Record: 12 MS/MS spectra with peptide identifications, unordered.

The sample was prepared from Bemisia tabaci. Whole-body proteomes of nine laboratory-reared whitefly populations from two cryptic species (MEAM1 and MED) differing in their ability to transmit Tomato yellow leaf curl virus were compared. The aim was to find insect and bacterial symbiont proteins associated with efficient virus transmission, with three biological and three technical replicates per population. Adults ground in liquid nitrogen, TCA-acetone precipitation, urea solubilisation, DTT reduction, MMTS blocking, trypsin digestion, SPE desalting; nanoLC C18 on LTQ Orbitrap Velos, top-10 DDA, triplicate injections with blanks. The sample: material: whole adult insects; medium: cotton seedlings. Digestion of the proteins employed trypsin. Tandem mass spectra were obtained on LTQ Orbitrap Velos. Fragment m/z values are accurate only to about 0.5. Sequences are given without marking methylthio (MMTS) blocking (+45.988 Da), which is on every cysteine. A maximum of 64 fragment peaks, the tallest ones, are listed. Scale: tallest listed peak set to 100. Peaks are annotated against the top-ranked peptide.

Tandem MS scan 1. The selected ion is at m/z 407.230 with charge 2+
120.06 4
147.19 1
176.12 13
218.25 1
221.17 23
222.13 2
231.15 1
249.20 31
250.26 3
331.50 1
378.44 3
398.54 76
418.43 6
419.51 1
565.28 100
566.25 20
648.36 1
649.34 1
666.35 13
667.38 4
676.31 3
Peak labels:
y1+	147.19
y2+	218.25
y4+	418.43
y5+	565.28
y6+	666.35
b2+	249.20
b3-H2O+	378.44
a2+	221.17
prec-H2O++	398.54
y4+ 13C	419.51
y5+ 13C	566.25
Likeliest peptide: FTFSLAK (high)
Explained intensity: 89%
Bonds covered: 5 of 6
Residues whose order the peaks leave open: S4-L5

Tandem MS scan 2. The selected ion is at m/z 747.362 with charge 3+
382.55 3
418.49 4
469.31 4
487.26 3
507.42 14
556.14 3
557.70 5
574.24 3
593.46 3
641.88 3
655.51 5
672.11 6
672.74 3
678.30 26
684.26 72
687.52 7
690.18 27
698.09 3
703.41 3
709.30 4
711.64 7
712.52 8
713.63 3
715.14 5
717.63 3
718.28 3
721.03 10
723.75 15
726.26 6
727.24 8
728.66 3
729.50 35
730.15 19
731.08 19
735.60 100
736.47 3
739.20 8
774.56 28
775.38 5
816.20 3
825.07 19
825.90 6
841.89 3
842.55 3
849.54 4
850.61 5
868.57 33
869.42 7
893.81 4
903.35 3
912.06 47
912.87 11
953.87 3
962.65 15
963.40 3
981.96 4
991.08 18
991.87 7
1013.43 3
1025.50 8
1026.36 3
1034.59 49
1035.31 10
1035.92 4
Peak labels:
y10+	1013.43
y10++	507.42
y12++	593.46
y14++	687.52
y16++	774.56
y17++	825.07
y18++	868.57
y19++	912.06
y20++	962.65
y21++	991.08
y22++	1034.59
y22+++	690.18
y23+++	723.75
y22-H2O++	1025.50
b6-H2O+	487.26
b7-H2O+	574.24
Likeliest peptide: ATSGTSSTSSSTATPSTPKPSTAK (fairly high)
Explained intensity: 38%
Bonds covered: 11 of 23
Residues whose order the peaks leave open: S11-T12, A13-T14, P15-K24

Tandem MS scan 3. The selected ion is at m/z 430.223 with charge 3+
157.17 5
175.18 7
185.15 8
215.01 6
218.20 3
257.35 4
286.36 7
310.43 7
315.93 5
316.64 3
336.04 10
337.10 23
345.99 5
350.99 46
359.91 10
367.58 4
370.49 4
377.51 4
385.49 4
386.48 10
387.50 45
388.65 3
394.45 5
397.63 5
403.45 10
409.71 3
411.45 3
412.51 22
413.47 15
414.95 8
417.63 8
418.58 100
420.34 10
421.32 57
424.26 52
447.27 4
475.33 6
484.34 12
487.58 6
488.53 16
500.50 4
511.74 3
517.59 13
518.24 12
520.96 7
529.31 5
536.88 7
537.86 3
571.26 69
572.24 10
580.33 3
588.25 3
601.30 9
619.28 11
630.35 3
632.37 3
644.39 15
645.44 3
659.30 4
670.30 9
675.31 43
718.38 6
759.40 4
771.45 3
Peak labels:
y4+	484.34
y5+	571.26
y6+	670.30
y6++	336.04
y7+	771.45
y7++	386.48
b5+	447.27
b6+	518.24
b7+	619.28
b8+	718.38
b8++	359.91
b9++	403.45
b7-H2O+	601.30
prec-H2O+++	424.26
y5+ 13C	572.24
Likeliest peptide: KGGGFATVSSSYK (high)
Explained intensity: 29%
Bonds covered: 5 of 12
Residues whose order the peaks leave open: K1-F5, S10-K13

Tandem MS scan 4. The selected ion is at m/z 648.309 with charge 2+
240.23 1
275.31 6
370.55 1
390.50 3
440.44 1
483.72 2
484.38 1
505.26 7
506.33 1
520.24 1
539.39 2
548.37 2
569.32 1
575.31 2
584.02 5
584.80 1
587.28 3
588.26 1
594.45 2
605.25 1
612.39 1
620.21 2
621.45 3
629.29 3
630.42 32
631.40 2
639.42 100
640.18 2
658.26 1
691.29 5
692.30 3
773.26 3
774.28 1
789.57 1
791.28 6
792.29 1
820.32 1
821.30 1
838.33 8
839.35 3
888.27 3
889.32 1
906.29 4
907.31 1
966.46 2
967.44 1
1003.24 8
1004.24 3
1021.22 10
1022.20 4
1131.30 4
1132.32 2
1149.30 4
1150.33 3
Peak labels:
y2+	275.31
y4+	505.26
y6+	691.29
y7+	838.33
y9++	548.37
y10++	584.02
b7+	791.28
b8+	906.29
b9+	1021.22
b10+	1149.30
b5-H2O+	587.28
b7-H2O+	773.26
b8-H2O+	888.27
b9-H2O+	1003.24
b10-H2O+	1131.30
prec-H2O++	639.42
y4+ 13C	506.33
y6+ 13C	692.30
b7+ 13C	792.29
y7+ 13C	839.35
b8+ 13C	907.31
b9+ 13C	1022.20
b10-H2O+ 13C	1132.32
b10+ 13C	1150.33
Likeliest peptide: EAEKFADDDKK (high)
Explained intensity: 71%
Bonds covered: 8 of 10
Residues whose order the peaks leave open: E3-K4, A6-D7

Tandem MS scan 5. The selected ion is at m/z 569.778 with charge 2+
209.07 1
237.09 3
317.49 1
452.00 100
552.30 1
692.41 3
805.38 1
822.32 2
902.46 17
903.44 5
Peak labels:
y6+	692.41
y8+	902.46
y8++	452.00
b2+	237.09
b7+	822.32
a2+	209.07
y8+ 13C	903.44
Likeliest peptide: SCPLCLLAVK (fairly high)
Explained intensity: 97%
Bonds covered: 3 of 9
Residues whose order the peaks leave open: S1-C2, P3-L4, C5-L7, A8-K10

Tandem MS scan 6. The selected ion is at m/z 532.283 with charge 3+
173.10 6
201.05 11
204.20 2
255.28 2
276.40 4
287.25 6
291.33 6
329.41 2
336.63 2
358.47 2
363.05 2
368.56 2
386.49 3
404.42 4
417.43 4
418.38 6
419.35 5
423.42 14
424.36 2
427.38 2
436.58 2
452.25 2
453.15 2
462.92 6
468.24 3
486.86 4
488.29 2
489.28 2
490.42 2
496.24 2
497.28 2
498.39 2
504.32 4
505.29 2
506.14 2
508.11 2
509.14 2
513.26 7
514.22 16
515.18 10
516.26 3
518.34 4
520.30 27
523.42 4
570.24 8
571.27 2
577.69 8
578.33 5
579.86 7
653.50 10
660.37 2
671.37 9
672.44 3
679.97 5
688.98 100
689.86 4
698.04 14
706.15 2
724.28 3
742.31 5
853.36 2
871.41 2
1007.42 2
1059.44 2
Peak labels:
y3+	423.42
y4+	570.24
y5+	671.37
y6+	742.31
y12++	698.04
b2+	201.05
b5+	518.34
b9++	462.92
b10++	513.26
y6-H2O+	724.28
y12-H2O++	688.98
a2+	173.10
y11-H2O++ or y5-H2O+	653.50
y3+ 13C	424.36
y4+ 13C	571.27
y5+ 13C	672.44
Likeliest peptide: TVAFVSTFATFFTR (high)
Explained intensity: 52%
Bonds covered: 6 of 13
Residues whose order the peaks leave open: T1-V2, A3-V5, S6-F8, F12-R14

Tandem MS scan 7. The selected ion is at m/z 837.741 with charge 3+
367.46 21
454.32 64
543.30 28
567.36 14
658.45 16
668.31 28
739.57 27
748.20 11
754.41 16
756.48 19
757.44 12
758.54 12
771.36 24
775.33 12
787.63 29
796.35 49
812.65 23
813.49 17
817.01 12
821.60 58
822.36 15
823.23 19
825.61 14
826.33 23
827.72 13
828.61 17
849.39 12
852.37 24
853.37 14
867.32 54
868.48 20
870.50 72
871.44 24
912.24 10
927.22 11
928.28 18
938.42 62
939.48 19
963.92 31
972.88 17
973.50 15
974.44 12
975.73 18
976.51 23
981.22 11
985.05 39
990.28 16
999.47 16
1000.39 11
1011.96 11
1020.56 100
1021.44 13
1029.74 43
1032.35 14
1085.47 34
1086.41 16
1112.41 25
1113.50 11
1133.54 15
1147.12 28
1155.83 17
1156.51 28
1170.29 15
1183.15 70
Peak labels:
y4+	454.32
y5+	567.36
y6+	668.31
y7+	796.35
y8+	867.32
y9+	938.42
y10+	1085.47
y11+	1156.51
y15++	821.60
y18++	985.05
b5+	543.30
b7+	771.36
b8+	870.50
b9+	999.47
b14++	787.63
b18++	972.88
b19++	1029.74
b22++	1183.15
b18-H2O++	963.92
b19-H2O++	1020.56
y8-H2O+ or b16-H2O++	849.39
y8+ 13C	868.48
b8+ 13C	871.44
y9+ 13C	939.48
b9+ 13C	1000.39
y10+ 13C	1086.41
Likeliest peptide: SLNDIDLVEINEAFAAQTLSCAK (high)
Explained intensity: 61%
Bonds covered: 13 of 22
Residues whose order the peaks leave open: S1-I5, D6-L7, I10-E12, S20-A22

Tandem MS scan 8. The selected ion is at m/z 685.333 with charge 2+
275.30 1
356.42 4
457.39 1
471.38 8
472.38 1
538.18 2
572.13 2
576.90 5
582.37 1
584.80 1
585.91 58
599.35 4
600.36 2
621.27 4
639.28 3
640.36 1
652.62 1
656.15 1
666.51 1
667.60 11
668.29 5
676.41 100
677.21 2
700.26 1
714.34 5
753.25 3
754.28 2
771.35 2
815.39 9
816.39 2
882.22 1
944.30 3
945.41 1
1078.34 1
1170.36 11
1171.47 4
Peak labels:
y5+	471.38
y6+	599.35
y7+	714.34
y8+	815.39
y9+	944.30
y11+	1170.36
y11++	585.91
y12++	621.27
b5-NH3+	538.18
b6-NH3+	639.28
b7-H2O+	753.25
prec-H2O++	676.41
y5+ 13C	472.38
y6+ 13C	600.36
b6-NH3+ 13C	640.36
y8+ 13C	816.39
y9+ 13C	945.41
y11+ 13C	1171.47
Likeliest peptide: QAPEETDQPVGAK (high)
Explained intensity: 84%
Bonds covered: 7 of 12
Residues whose order the peaks leave open: P3-E4, P9-K13

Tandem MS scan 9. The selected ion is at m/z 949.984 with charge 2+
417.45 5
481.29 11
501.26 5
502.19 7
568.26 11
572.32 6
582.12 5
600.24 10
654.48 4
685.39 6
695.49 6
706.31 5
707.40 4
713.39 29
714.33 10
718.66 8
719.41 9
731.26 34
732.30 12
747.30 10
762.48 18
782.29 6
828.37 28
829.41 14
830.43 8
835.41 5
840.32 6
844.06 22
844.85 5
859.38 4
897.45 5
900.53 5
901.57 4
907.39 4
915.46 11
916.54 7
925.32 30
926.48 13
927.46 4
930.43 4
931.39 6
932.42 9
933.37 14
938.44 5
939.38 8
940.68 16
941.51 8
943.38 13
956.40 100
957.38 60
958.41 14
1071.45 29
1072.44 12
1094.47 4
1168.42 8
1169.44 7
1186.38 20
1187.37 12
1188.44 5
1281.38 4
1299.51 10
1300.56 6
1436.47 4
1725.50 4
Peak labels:
y6+	731.26
y7+	859.38
y8+	956.40
y9+	1071.45
y10+	1186.38
y11+	1299.51
y13++	762.48
y14++	844.06
y15++	900.53
b5+	600.24
b6+	713.39
b7+	828.37
b8+	943.38
y8-H2O+	938.44
y8-NH3+	939.38
b5-H2O+	582.12
b8-H2O+	925.32
a5+	572.32
a6+	685.39
prec-H2O++	940.68
b6+ 13C	714.33
y6+ 13C	732.30
b7+ 13C	829.41
b8-H2O+ 13C	926.48
y8+ 13C	957.38
y9+ 13C	1072.44
y10+ 13C	1187.37
y11+ 13C	1300.56
Likeliest peptide: VLYSHLDDPKGQEIER (high)
Explained intensity: 69%
Bonds covered: 9 of 15
Residues whose order the peaks leave open: S4-H5, G11-R16

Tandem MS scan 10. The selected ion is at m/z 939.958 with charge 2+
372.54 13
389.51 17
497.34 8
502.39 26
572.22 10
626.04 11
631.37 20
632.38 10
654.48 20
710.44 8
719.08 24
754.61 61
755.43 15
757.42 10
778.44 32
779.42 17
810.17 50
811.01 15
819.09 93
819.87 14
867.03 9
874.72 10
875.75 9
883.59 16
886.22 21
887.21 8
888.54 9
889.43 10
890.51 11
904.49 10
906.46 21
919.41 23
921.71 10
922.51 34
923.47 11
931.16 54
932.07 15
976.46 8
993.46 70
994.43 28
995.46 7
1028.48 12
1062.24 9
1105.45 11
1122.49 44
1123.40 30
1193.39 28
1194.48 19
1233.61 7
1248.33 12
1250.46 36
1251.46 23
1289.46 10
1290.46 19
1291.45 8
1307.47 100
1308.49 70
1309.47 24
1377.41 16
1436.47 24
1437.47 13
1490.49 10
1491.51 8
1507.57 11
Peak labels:
y4+	502.39
y5+	631.37
y6+	778.44
y7+	906.46
y8+	993.46
y8++	497.34
y9+	1122.49
y10+	1193.39
y11+	1250.46
y11++	626.04
y12+	1307.47
y12++	654.48
y13+	1436.47
y13++	719.08
y14+	1507.57
y14++	754.61
y15++	819.09
y16++	883.59
b5+	572.22
b8+	757.42
b9+	886.22
b12+	1248.33
b13+	1377.41
b14+	1490.49
b16++	867.03
y7-NH3+	889.43
y8-NH3+	976.46
y9-NH3+	1105.45
y11-NH3+	1233.61
y12-NH3+	1290.46
prec-H2O++	931.16
y5+ 13C	632.38
y6+ 13C	779.42
b9+ 13C	887.21
y8+ 13C	994.43
y9+ 13C	1123.40
y10+ 13C	1194.48
y11+ 13C	1251.46
y12-NH3+ 13C	1291.45
y12+ 13C	1308.49
y13+ 13C	1437.47
b14+ 13C	1491.51
Likeliest peptide: LEEAEGGAESQFEINKK (high)
Explained intensity: 76%
Bonds covered: 15 of 16
Residues whose order the peaks leave open: N15-K16

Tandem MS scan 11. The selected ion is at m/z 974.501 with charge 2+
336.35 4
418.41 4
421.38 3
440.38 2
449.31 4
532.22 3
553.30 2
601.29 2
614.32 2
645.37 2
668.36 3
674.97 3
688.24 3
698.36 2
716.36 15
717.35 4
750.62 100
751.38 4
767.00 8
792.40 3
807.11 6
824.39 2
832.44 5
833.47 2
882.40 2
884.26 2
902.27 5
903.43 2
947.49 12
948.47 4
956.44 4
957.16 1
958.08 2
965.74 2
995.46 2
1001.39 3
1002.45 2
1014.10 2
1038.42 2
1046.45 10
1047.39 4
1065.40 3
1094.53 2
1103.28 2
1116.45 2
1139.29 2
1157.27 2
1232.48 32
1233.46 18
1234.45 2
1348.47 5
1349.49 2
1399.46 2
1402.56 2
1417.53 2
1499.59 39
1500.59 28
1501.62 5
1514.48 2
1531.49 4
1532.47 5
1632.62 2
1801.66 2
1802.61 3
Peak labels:
y8+	832.44
y9+	947.49
y10+	1046.45
y11+	1232.48
y14+	1499.59
y14++	750.62
y15++	807.11
b4+	449.31
b7+	716.36
b8+	902.27
b9+	1001.39
b10+	1116.45
b7-H2O+	698.36
b8-H2O+	884.26
a7+	688.24
b7+ 13C	717.35
y8+ 13C	833.47
b8+ 13C	903.43
y9+ 13C	948.47
b9+ 13C	1002.45
y10+ 13C	1047.39
y11+ 13C	1233.46
Likeliest peptide: GDYIPGIWVDGMDVLAVK (fairly high)
Explained intensity: 67%
Bonds covered: 6 of 17
Residues whose order the peaks leave open: G1-Y3, P5-I7, G11-K18

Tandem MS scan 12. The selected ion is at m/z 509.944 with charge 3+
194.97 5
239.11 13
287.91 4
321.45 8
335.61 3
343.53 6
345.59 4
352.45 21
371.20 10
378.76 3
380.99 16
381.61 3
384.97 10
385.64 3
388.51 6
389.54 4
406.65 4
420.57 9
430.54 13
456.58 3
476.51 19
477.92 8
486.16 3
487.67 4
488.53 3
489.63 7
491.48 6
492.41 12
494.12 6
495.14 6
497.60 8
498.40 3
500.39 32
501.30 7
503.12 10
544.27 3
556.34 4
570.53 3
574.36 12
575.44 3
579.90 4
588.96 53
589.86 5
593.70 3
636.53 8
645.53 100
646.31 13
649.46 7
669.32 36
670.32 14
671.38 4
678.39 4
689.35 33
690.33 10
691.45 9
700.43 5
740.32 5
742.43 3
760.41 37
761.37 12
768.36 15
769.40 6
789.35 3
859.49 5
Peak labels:
y5+	574.36
y6+	689.35
y7+	760.41
y7++	380.99
y8+	859.49
y11++	588.96
y12++	645.53
y13+++	476.51
b2+	239.11
b6+	669.32
b7+	768.36
b7++	384.97
b8++	420.57
y3-NH3+	371.20
y5-H2O+	556.34
y7-H2O+	742.43
y8++ or y12+++	430.54
y5+ 13C	575.44
b6+ 13C	670.32
y6+ 13C	690.33
y7+ 13C	761.37
b7+ 13C	769.40
Likeliest peptide: THLPGYVADADKLK (high)
Explained intensity: 62%
Bonds covered: 7 of 13
Residues whose order the peaks leave open: P4-Y6, A10-K14